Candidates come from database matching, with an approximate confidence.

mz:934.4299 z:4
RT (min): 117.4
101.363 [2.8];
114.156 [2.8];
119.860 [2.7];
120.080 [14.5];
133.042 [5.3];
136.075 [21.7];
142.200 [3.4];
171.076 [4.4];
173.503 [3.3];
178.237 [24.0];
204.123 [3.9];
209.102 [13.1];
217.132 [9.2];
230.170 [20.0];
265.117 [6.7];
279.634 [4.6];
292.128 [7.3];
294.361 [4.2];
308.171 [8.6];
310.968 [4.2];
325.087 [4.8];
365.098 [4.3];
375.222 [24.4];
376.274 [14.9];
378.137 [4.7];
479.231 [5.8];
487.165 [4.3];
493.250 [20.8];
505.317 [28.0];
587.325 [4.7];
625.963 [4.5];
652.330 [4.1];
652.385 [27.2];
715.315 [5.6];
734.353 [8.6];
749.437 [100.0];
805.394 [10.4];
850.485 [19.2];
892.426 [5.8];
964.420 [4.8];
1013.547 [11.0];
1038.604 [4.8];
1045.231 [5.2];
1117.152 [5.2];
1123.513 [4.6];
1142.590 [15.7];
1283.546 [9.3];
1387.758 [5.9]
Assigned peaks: y1 +K[TMT6plex] = 376.274, y2 +E = 505.317, y3 +F = 652.385, y4 +P = 749.437, y4^2 = 375.222, y5 +T = 850.485, y6 +Y = 1013.547, y7 +E = 1142.590, b2 +AH = 209.102, b3 +V = 308.171, b5 +AN = 493.250, b8 +PSG = 734.353, b9 +A = 805.394, b10 +S = 892.426, b14^2 = 715.315, internal TY = 265.117, internal YQ = 292.128, imm. F = 120.080, imm. C(cam) = 133.042, imm. Y = 136.075, intact tag = 230.170
Sequences that fit:
- AHVANPSGASTEC[Carbamidomethyl]FVTDNADGTYQVEYTPFEK[TMT6plex], probable, 90%
PTMs: carbamidomethylation on C13 and a TMT 6/10/11-plex tag on K32
Molecular formula: C160[13C]4H241N40[15N]O57S
Monoisotopic mass: 3733.7045 Da
Intensity explained: 73%
Protein: Calponin-homology (CH) domain-containing protein (FLNB, A0ABI7YC43)
Protein's organism: Felis catus
Neutral mass: 3733.690 Da

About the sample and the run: Material from Felis catus was analysed. Sample details: material: kidney cortex. Proteolytic enzyme: trypsin. Note that the instrument was Orbitrap Fusion Lumos.